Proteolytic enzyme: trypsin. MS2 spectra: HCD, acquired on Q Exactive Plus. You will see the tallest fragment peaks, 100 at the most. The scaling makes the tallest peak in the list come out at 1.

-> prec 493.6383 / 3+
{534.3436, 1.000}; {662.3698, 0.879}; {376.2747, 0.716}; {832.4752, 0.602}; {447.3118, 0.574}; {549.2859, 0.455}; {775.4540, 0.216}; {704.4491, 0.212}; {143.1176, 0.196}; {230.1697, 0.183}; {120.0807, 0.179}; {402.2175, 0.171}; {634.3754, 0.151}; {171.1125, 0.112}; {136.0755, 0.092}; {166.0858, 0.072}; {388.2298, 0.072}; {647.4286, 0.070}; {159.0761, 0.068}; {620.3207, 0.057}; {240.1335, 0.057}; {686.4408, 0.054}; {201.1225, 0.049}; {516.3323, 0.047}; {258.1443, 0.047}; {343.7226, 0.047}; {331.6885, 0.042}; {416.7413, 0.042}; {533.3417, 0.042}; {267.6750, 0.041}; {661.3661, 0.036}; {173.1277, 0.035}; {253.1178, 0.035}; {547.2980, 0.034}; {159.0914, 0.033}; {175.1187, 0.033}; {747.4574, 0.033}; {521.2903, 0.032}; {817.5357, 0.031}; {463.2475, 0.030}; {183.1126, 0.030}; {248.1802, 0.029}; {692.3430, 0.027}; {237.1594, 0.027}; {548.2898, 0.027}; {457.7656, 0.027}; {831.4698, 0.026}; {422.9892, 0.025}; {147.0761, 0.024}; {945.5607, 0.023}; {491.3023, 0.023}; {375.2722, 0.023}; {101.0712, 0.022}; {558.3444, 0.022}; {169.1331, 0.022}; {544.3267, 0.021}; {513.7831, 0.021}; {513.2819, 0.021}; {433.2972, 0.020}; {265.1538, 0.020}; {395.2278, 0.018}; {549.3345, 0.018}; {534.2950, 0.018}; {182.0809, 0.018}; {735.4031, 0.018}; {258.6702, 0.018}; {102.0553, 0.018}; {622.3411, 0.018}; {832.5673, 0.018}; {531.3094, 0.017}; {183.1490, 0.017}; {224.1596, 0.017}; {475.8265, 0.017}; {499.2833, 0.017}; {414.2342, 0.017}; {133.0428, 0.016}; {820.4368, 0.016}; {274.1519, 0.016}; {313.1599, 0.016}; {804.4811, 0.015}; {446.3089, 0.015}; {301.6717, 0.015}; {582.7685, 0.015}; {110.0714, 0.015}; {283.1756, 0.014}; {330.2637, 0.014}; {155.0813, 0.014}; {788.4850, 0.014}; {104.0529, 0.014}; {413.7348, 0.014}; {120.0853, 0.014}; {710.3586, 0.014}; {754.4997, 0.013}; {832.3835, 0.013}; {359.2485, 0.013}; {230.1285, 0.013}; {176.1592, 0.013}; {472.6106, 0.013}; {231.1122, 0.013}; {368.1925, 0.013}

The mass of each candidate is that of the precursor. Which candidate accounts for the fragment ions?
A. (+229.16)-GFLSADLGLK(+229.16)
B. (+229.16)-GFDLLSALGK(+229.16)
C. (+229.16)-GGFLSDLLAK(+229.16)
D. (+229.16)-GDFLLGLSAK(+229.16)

D; (+229.16)-GDFLLGLSAK(+229.16).

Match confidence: 0.99
Ions assigned:
534.3436	y3
662.3698	b4
376.2747	y1
832.4752	b6
447.3118	y2
549.2859	b3
775.4540	b5
704.4491	y5
143.1176	LG-CO internal
230.1697	intact tag
120.0807	F immonium
402.2175	b2
634.3754	a4
171.1125	LG internal
647.4286	y4
159.0761	SA internal
240.1335	GLS-H2O internal
686.4408	y5-H2O
201.1225	LS internal
516.3323	y3-H2O
258.1443	GLS internal
343.7226	y5-H2O++
267.6750	y3++
173.1277	LS-CO internal
747.4574	a5
521.2903	a3
817.5357	y6
183.1126	LS-H2O internal
945.5607	b7
258.6702	y3-H2O++
224.1596	y2++
804.4811	a6
359.2485	y1-NH3